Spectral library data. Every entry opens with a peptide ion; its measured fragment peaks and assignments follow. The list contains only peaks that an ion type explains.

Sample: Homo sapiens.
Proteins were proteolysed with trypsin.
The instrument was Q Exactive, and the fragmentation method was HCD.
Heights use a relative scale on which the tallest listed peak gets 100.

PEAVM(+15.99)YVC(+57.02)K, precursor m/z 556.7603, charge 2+
129.102=100 [y1-H2O]  147.113=33 [y1]  136.076=29 [imm Y]  199.108=22 [a2]  227.103=22 [b2]  307.143=21 [y2]
130.086=18 [y1-NH3]  822.417=18 [y7-CH4SO]  886.415=17 [y7]  298.140=14 [b3]  951.461=9 [y8-CH4SO]  1015.461=8 [y8]
716.310=8 [y5]  652.307=8 [y5-CH4SO]  406.210=7 [y3]  815.378=6 [y6]  569.276=6 [y4]  101.108=5 [imm K]
133.043=5 [imm C(cam)]  410.175=5 [int VM(+15.99)Y]  751.380=5 [y6-CH4SO]  318.149=5 [int AVM(+15.99)]  104.053=4 [imm M]  102.055=4 [imm E]
544.245=4 [b5]  481.212=4 [int AVM(+15.99)Y]  707.309=3 [b6]  369.214=2 [a4]  289.133=2 [y2-H2O]  397.208=2 [b4]
Confidence: very strong

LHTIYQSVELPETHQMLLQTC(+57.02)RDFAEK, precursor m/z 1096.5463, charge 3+
251.150=100 [b2]  1412.173=63 [y23++]  1052.498=55 [y17++]  1519.241=49 [y25++]  352.198=44 [b3]  1266.613=40 [y21++]
1090.539=29 [prec-H2O+++]  334.187=27 [b3-H2O]  1322.133=25 [y22-NH3++]  1468.715=25 [y24++]  1173.565=22 [y19++]  1109.040=21 [y18++]
110.072=20 [imm H]  1330.646=17 [y22++]  447.271=16 [b4-H2O]  1223.097=16 [y20++]  1510.232=14 [y25-H2O++]  1154.521=14 [y9]
1184.638=13 [b10]  129.102=13 [y1-H2O]  1331.668=13 [b22-NH3++]  1380.692=13 [y11]  1071.545=13 [b9]  1026.462=13 [y8]
756.402=13 [b6]  2103.998=12 [y17]  223.155=12 [a2]  1639.783=11 [y13]  628.345=11 [b5]  494.259=11 [y4]
465.283=10 [b4]  939.448=9 [y15++]  1258.104=9 [y21-NH3++]  239.114=9 [int HT]  1403.664=9 [y23-NH3++]  1058.850=8 [y26+++]
1321.639=8 [y22-H2O++]  924.489=7 [b8-H2O]  843.432=7 [b7]  1165.058=6 [y19-NH3++]  610.334=6 [b5-H2O]  738.395=5 [b6-H2O]
136.075=5 [imm Y]  1460.210=5 [y24-NH3++]  215.139=5 [int TI]  600.349=5 [a5]  515.261=3 [int HTIY]  1011.016=3 [b17++]
437.287=3 [a4]  347.192=3 [y3]  120.081=3 [imm F]  1257.606=3 [y21-H2O++]  954.471=3 [b16++]  925.413=3 [y7]
147.113=3 [y1]  1776.854=3 [y14]  942.505=3 [b8]  825.427=3 [b7-H2O]  1877.898=3 [y15]  1164.557=3 [y19-H2O++]
1137.501=3 [y9-NH3]
Confidence: very strong

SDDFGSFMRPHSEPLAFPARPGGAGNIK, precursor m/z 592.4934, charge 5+
519.295=100 [y11++]  120.081=91 [imm F]  235.107=36 [int SF]  628.347=34 [y13++]  832.095=34 [y24+++]  203.066=33 [b2]
175.071=28 [a2]  733.417=26 [y15++]  318.093=21 [b3]  1037.585=18 [y11]  147.113=18 [y1]  346.533=15 [y11+++]
747.307=15 [b13++]  129.102=15 [y1-H2O]  784.412=14 [y22+++ M+1]  115.050=14 [int GG]  183.149=14 [int PL-CO]  130.086=13 [y1-NH3]
887.894=12 [b16++]  852.376=12 [b15++]  282.181=12 [int PLA]  211.144=10 [int PL]  684.890=10 [y14++]  795.833=9 [b14++]
713.392=9 [y8]  738.299=8 [b13-H2O++]  489.280=8 [y15+++]  470.769=8 [y10++]  263.102=8 [int DF]  784.077=8 [y22+++]
813.088=8 [y23+++]  735.052=6 [y21+++]  510.783=5 [y11-NH3++]  260.196=5 [y2]  1255.691=5 [y13]  1493.607=5 [b13]
1184.652=4 [y12]  314.134=4 [int SEP]  1043.422=4 [b9]  843.874=4 [b15-H2O++ M+1]  1020.550=4 [y11-NH3]  639.271=3 [b11++]
325.197=3 [int PAR]  231.061=3 [int DD]  205.097=3 [int FG]  185.055=3 [b2-H2O]  429.249=3 [int PLAF]  300.082=3 [b3-H2O]
786.836=3 [b14-H2O++]  691.376=3 [y20+++]  320.123=3 [int DFG]  235.119=3 [int PH]  843.372=3 [b15-H2O++]
Confidence: very strong

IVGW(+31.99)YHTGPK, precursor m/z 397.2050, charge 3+
702.356=100 [y6]  185.165=98 [a2]  977.446=80 [y8]  402.234=71 [y4]  129.102=63 [y1-H2O]  539.295=62 [y5]
489.227=54 [y8++]  301.187=44 [y3]  110.071=42 [imm H]  276.098=30 [int GW(+31.99)]  136.076=27 [imm Y]  244.166=24 [y2]
147.113=23 [y1]  452.203=21 [y7-NH3++]  521.282=16 [y5-H2O]  480.221=16 [y8-H2O++]  213.160=15 [b2]  684.347=15 [y6-H2O]
920.424=14 [y7]  130.086=14 [y1-NH3]  576.219=14 [int GW(+31.99)YH]  538.762=13 [y9++]  226.155=12 [y2-H2O]  903.399=12 [y7-NH3]
959.437=12 [y8-H2O]  157.097=11 [int VG]  301.130=11 [int YH]  375.166=11 [int VGW(+31.99)]  248.103=10 [int GW(+31.99)-CO]  460.717=9 [y7++]
351.682=9 [y6++]  384.224=9 [y4-H2O]  239.114=7 [int HT]  402.176=6 [int YHT]  273.134=6 [int YH-CO]  296.135=5 [int HTG]
529.755=4 [y9-H2O++]  127.087=4 [int GP-CO]  283.176=4 [y3-H2O]  155.081=4 [int GP]  459.197=2 [int YHTG]  519.196=2 [int W(+31.99)YH]
Confidence: strong